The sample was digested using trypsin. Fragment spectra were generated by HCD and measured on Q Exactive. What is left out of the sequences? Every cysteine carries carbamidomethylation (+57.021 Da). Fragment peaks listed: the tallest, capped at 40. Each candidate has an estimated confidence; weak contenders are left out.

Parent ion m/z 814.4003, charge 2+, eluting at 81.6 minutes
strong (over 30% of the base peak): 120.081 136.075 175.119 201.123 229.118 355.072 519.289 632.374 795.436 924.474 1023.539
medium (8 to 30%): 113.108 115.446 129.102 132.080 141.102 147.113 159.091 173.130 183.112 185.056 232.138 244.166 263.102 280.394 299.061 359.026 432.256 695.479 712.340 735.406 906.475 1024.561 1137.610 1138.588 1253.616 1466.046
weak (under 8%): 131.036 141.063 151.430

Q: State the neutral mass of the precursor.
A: First m/z − 1.00728, then × 2: 1626.786 Da.

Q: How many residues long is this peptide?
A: A total of 14 residues.

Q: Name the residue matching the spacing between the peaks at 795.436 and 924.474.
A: Observed difference: 129.038. Matching residue: glutamate (E). Residue mass: 129.043.

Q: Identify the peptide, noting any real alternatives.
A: DIFDNVEYLSSLGR (high)

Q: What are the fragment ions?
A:
a2 201.123
y8 924.474
immonium F 120.081
y7 795.436
y5 519.289
b2 229.118
y6 632.374
immonium Y 136.075
y1 175.119
y9 1023.539
y8-H2O 906.475
internal FD 263.102
y4 432.256
y2 232.138

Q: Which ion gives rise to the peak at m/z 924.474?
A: For m/z 924.474, the assignment is y8: the last 8 residues (EYLSSLGR), charge 1+.

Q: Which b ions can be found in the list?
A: b2.

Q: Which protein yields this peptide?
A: Band 7 domain-containing protein (RRG08_007724, A0AAE0YJH9), residues 156 to 169.

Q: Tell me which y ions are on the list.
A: y1, y2, y4, y5, y6, y7, y8 and y9.